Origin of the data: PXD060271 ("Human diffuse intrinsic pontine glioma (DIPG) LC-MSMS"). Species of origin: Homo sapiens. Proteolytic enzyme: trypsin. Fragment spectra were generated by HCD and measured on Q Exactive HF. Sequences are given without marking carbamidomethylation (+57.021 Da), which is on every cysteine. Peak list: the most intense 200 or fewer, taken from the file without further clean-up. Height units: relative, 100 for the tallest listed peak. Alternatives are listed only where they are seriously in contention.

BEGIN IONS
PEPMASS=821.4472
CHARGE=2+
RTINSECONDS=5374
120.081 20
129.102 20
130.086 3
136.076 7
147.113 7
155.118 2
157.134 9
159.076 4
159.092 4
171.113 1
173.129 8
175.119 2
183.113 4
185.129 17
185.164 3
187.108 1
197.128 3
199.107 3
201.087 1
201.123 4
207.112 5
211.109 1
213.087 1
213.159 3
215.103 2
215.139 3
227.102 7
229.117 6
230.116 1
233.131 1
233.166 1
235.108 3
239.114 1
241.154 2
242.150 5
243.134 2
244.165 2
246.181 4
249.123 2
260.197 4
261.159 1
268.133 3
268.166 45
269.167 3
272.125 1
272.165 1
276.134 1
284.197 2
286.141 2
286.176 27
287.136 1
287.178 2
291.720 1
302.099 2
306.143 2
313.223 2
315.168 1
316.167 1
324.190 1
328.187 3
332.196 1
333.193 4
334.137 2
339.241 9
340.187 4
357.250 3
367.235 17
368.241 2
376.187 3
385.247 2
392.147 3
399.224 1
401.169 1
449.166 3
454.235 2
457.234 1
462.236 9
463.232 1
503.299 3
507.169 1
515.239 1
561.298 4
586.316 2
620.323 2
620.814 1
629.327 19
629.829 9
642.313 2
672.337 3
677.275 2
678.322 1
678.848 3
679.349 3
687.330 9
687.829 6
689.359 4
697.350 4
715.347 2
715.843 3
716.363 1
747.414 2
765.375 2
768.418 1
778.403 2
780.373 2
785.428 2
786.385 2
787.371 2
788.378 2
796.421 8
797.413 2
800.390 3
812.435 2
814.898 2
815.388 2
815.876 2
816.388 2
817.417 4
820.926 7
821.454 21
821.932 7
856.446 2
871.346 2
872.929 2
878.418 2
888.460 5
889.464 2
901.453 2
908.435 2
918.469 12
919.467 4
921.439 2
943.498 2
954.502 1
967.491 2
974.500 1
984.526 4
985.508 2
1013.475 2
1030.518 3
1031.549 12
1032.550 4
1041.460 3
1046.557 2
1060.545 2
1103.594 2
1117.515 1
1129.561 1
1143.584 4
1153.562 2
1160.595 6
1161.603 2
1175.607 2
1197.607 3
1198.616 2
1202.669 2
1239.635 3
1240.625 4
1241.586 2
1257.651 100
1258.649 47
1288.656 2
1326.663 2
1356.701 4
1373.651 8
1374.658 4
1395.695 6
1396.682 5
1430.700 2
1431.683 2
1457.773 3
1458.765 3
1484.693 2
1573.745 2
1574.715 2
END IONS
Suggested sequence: ALTVPELTQQVFD[Dehydrated]AK - strong
Modifications: dehydration on D13 | Theoretical neutral mass: 1640.8774 Da | Error: +1.5 ppm | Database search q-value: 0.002 | Measured neutral mass: 1640.880 Da
Ion assignments: 120.081: F immonium, 129.102: y1-H2O, 130.086: y1-NH3, 147.113: y1, 157.134: a2, 185.129: b2, 197.128: int VP, 199.107: int PE-CO, 201.123: y2-NH3, 215.139: int LT, 227.102: int PE, 230.116: int TQ, 243.134: int EL, 268.166: b3-H2O, 269.167: b3-H2O M+1, 286.176: b3, 287.178: b3 M+1, 315.168: y3, 340.187: int PEL, 357.250: a4, 367.235: b4-H2O, 368.241: b4-H2O M+1, 385.247: b4, 462.236: y4, 561.298: y5, 620.323: y11-H2O 2+, 620.814: y11-NH3 2+, 629.327: y11 2+, 629.829: y11 2+ M+1, 672.337: y6-NH3, 689.359: y6, 697.350: int PELTQQ, 800.390: y7-NH3, 812.435: precursor-H2O 2+, 817.417: y7, 901.453: y8-NH3, 918.469: y8, 919.467: y8 M+1, 1031.549: y9, 1032.550: y9 M+1, 1143.584: y10-NH3, 1160.595: y10, 1161.603: y10 M+1, 1239.635: y11-H2O, 1240.625: y11-NH3, 1257.651: y11, 1258.649: y11 M+1, 1356.701: y12, 1457.773: y13, 1458.765: y13 M+1